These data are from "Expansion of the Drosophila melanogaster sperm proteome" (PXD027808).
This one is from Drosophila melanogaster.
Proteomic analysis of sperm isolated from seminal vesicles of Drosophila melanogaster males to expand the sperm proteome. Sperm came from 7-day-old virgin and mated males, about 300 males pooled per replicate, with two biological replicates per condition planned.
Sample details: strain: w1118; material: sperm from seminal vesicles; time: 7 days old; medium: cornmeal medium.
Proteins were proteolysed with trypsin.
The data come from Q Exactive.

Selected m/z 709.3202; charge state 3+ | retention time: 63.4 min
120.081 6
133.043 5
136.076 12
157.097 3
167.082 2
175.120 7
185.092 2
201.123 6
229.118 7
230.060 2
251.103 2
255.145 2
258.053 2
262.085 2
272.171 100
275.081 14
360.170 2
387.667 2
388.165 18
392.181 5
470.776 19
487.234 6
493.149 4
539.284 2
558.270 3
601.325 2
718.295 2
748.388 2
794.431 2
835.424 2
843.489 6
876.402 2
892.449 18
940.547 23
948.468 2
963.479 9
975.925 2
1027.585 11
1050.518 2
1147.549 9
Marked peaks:
y1: 175.120
y2: 272.171
y5: 601.325
y6: 748.388
y7: 835.424
y8: 892.449
y9: 963.479
y10: 1050.518
b2: 275.081
b3: 388.165
b4: 487.234
b5: 558.270
b6: 718.295
y2-NH3: 255.145
b2-NH3: 258.053
a1: 133.043
a3: 360.170
int PS-CO: 157.097
int PS-H2O: 167.082
int PS: 185.092
int ID-CO: 201.123
int ID: 229.118
int M[Oxidation]N: 262.085
int AC[Carbamidomethyl]M[Oxidation]N: 493.149
immonium F: 120.081
Putative peptide: C[Carbamidomethyl]NIVAC[Carbamidomethyl]M[Oxidation]NPSAGSFTIDPR
Confidence: near certain
Other candidates: nothing close
Molecular formula: C87H140N26O30S3; Monoisotopic mass: 2124.9391 Da; Precursor error: -0.1 ppm; Protein: Male fertility factor kl5 (kl-5, Q5LJN5); Residues: 2658-2676; Residues whose order the peaks leave open: C1-N2, M7-P9, T15-D17